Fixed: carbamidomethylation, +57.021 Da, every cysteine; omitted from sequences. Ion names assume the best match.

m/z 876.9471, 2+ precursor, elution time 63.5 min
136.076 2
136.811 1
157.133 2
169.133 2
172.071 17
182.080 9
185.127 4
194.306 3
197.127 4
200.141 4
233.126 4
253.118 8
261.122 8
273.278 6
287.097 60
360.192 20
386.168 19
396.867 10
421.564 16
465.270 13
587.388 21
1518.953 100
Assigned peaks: 136.076 immonium Y; 172.071 b2; 182.080 y1; 253.118 y2; 287.097 b3; 360.192 internal PYV; 386.168 b4; 465.270 y4
Possible peptides:
1. NGDVPVFPTTPYVLAY	90%
Elemental formula: C84H121N17O24
Source protein: Extracellular nuclease (CMN_00751, A0AAI9EJP9)
Taxon: Clavibacter nebraskensis
Observed mass: 1751.880 Da
Specificity: one end was not made by the enzyme

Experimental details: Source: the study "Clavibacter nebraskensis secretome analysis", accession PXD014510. Material from Clavibacter nebraskensis NCPPB 2581 was analysed. Sample conditions: material: bacterial secretome; strain: DOAB232 (weakly aggressive); medium: tomato xylem sap (non-host). Digestion was done with trypsin. Run on Q Exactive.